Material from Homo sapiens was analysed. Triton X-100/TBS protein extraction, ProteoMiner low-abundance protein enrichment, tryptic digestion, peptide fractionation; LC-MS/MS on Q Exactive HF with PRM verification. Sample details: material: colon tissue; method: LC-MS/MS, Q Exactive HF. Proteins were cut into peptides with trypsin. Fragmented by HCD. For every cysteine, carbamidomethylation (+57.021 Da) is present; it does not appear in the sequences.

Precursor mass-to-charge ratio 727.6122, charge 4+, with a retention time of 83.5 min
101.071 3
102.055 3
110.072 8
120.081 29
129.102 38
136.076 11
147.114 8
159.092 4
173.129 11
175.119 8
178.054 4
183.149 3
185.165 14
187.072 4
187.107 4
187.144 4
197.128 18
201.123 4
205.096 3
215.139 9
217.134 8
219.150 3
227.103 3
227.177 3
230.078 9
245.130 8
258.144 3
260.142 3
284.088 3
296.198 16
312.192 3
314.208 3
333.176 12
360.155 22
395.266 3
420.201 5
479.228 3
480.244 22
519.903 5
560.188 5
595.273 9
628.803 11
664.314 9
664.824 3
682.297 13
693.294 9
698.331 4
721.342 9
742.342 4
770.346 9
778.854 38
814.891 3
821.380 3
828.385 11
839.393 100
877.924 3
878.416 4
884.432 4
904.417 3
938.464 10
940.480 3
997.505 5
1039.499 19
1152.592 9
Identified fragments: {"y1": 147.11, "y3": 333.18, "y4": 480.24, "y5": 595.27, "y6": 742.34, "y7": 839.39, "y7++": 420.20, "y8": 938.46, "y9": 1039.50, "y10": 1152.59, "b2": 260.14, "b6": 698.33, "b8": 884.43, "b9": 997.51, "b12++": 628.80, "b13++": 664.31, "b14++": 721.34, "b15++": 778.85, "b16++": 828.39, "b17++": 877.92, "y1-H2O": 129.10, "y2-H2O": 258.14, "y7-H2O": 821.38, "b15-NH3++": 770.35, "int TV-CO": 173.13, "int DA": 187.07, "int SV": 187.11, "int IT-CO": 187.14, "int VP": 197.13, "int TV": 201.12, "int FG": 205.10, "int IT": 215.14, "int PF-CO": 217.13, "int ND": 230.08, "int PF": 245.13, "int VIT-H2O": 296.20, "int VIT": 314.21, "int PFD": 360.16, "imm. E": 102.06, "imm. H": 110.07, "imm. F": 120.08}
Suggested sequence: MKETAHSVLGSDANDVVITVPFDFGEK via the M+1 peak - strong
Calculated monoisotopic mass: 2905.4168 Da; Intensity explained: 81%; Bond coverage: 18 of 26; Protein's organism: Homo sapiens; Measured neutral mass: 2906.420 Da (M+1 peak); Order not fixed by the main ion series: M1-K2, E3-H6, S7-V8, G10-D12, G25-E26